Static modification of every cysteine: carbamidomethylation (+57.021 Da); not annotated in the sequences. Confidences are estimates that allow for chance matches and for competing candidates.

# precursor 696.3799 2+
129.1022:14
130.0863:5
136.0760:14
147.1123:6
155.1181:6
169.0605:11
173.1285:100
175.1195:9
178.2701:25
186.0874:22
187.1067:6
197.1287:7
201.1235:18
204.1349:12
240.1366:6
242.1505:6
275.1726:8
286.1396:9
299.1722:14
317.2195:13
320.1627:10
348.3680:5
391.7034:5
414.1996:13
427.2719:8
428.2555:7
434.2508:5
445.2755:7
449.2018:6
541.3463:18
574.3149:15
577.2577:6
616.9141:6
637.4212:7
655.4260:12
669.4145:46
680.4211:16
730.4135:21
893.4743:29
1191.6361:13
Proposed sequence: TVGQLYK(fo)EQLGK, 90%
Formula: C62H102N16O20
Monoisotopic mass: 1390.7456 Da
Mass error: -0.3 ppm
Intensity explained: 66%
Backbone bonds with an ion: 8 of 11
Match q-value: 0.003
Observed mass: 1390.745 Da
Stretches of unproven order: T1-V2, G3-L5
Ions assigned:
129.1022:14 = y1-18
130.0863:5 = y1-17
136.0760:14 = Y immonium
147.1123:6 = y1
155.1181:6 = ?
169.0605:11 = ?
173.1285:100 = a2
175.1195:9 = ?
178.2701:25 = ?
186.0874:22 = int. GQ
187.1067:6 = y2-17
197.1287:7 = ?
201.1235:18 = b2
204.1349:12 = y2
240.1366:6 = b3-18
242.1505:6 = int. QL
275.1726:8 = ?
286.1396:9 = int. K(fo)E
299.1722:14 = int. GQL
317.2195:13 = y3
320.1627:10 = int. YK(fo)
348.3680:5 = ?
391.7034:5 = ?
414.1996:13 = int. K(fo)EQ
427.2719:8 = ?
428.2555:7 = y4-17
434.2508:5 = ?
445.2755:7 = y4
449.2018:6 = int. YK(fo)E
541.3463:18 = ?
574.3149:15 = y5
577.2577:6 = int. YK(fo)EQ
616.9141:6 = ?
637.4212:7 = ?
655.4260:12 = ?
669.4145:46 = ?
680.4211:16 = ?
730.4135:21 = y6
893.4743:29 = y7
1191.6361:13 = y10

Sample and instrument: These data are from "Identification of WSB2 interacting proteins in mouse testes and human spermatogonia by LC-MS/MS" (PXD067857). Species listed for the study: Homo sapiens and Mus musculus. The sample: material: testis lysate; treatment: control IgG pull-down. enzyme=trypsin. What were the spectra measured on? Orbitrap Fusion Lumos. Peaks come from MaxQuant's processed lists, in which most multiply charged fragments are given as 1+.